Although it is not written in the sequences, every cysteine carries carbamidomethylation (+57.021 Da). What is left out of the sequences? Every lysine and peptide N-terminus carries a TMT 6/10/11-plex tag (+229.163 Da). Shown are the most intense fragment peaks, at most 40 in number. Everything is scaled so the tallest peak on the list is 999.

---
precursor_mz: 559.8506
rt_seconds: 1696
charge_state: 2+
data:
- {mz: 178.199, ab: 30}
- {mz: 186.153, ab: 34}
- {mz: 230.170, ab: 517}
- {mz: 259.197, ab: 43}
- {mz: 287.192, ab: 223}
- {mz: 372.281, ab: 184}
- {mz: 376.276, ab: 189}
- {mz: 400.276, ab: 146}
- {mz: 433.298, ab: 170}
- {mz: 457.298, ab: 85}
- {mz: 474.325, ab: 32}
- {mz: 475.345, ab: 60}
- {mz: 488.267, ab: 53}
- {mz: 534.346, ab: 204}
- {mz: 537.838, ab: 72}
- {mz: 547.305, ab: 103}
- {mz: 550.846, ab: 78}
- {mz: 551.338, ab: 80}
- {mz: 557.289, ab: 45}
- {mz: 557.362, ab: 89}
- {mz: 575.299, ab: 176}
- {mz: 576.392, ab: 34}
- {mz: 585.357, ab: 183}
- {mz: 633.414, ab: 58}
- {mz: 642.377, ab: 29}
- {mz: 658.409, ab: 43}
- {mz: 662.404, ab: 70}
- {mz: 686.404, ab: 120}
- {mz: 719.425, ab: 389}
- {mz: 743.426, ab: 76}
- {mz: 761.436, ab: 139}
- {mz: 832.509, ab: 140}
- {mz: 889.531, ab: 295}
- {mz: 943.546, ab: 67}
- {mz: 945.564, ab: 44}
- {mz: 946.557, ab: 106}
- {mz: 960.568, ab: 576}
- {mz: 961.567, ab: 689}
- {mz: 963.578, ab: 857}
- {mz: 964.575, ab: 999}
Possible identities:
  GIGQTGK 99%
Modified residues: only the fixed ones
Bond coverage: 6 of 6
Neutral mass: 1117.687 Da
Fragment matches:
whole tag	230.170
a1	259.197
b1	287.192
a2	372.281
y1	376.276
b2	400.276
y2	433.298
b3	457.298
y3	534.346
p-H2O++	550.846
p-NH3++	551.338
a4	557.362
b4	585.357
a5	658.409
y4	662.404
b5	686.404
y5	719.425
b6	743.426
y6	832.509

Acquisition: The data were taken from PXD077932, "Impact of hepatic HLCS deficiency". The analysed material came from Mus musculus. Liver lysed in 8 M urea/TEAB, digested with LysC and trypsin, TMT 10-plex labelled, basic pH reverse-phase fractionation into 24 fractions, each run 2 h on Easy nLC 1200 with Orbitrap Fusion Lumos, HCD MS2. Recorded for this sample: run type: fraction series; material: liver; genotype: Hlcs floxed; time: 24 h fasted; tmt mix: eGFP-injected control and iCre-injected Hlcs liver knockout; fraction: 5. The peptides come from proteins digested with trypsin. Precursors were fragmented using HCD; instrument: Orbitrap Fusion Lumos.